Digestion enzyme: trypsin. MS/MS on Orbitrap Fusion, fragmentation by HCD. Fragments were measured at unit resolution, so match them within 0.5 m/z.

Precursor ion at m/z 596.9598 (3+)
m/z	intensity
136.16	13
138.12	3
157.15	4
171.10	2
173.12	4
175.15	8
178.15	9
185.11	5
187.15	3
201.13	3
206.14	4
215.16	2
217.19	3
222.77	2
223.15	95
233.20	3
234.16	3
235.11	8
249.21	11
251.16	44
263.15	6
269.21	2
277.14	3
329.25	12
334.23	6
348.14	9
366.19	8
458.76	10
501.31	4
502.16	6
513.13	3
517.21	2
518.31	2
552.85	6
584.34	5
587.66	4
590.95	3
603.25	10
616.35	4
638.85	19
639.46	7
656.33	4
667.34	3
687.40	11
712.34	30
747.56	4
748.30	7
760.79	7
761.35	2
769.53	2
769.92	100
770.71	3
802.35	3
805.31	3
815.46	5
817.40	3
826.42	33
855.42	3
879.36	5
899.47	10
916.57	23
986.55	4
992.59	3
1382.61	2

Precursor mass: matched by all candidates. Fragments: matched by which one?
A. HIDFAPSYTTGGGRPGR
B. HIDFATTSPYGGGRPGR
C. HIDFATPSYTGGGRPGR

B: HIDFATTSPYGGGRPGR. b and y ions matched in the spectrum: 13 for A, 16 for B and 14 for C.

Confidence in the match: 0.99
Marked peaks: y1 175.15, y3 329.25, y7 656.33, y9 916.57, y9++ 458.76, y11++ 552.85, y12++ 603.25, y13++ 638.85, y14++ 712.34, y15++ 769.92, y16++ 826.42, b2 251.16, b3 366.19, b4 513.13, b5 584.34, y1-H2O 157.15, y2-NH3 215.16, y9-NH3 899.47, y10-NH3 986.55, y16-H2O++ 817.40, b2-H2O 233.20, b3-H2O 348.14, b6-H2O 667.34, b8-H2O 855.42, a2 223.15, Y immonium 136.16